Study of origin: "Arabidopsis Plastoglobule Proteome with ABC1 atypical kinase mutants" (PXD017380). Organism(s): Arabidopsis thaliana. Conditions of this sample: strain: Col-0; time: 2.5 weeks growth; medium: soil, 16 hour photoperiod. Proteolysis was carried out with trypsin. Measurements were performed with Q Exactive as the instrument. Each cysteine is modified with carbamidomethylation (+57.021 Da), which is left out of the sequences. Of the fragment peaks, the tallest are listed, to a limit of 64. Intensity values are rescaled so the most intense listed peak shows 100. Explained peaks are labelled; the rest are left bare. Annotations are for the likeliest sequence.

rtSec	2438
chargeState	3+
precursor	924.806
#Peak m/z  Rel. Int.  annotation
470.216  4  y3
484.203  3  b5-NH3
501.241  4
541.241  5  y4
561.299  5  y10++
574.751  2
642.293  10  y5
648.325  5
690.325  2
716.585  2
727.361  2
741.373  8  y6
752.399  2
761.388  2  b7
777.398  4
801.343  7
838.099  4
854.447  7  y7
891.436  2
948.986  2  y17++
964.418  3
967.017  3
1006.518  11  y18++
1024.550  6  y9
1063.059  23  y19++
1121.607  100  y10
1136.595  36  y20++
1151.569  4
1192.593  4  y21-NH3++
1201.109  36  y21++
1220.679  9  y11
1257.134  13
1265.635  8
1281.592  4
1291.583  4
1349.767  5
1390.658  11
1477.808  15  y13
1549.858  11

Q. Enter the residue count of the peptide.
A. Peptide length = 25 residues.

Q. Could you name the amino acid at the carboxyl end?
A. Lysine, K.

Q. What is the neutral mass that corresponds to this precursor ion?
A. Evaluating 3 × (m/z − 1.00728) gives 2771.396 Da.

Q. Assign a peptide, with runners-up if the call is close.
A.
1. SGVQEFIDNAYAEKVPVAIVTAYCK (confidence 99%)

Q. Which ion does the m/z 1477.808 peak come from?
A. The ion at m/z 1477.808 is y13, corresponding to the last 13 residues (EKVPVAIVTAYCK), charge 1+.

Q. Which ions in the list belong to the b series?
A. b7.

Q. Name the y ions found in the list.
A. y3, y4, y5, y6, y7, y9, y10, y11, y13, y17, y18, y19, y20 and y21.

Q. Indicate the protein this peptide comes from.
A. At5g45170 (At5g45170, Q6NMA9), residues 180 to 204; number of other genes with the same peptide: 1.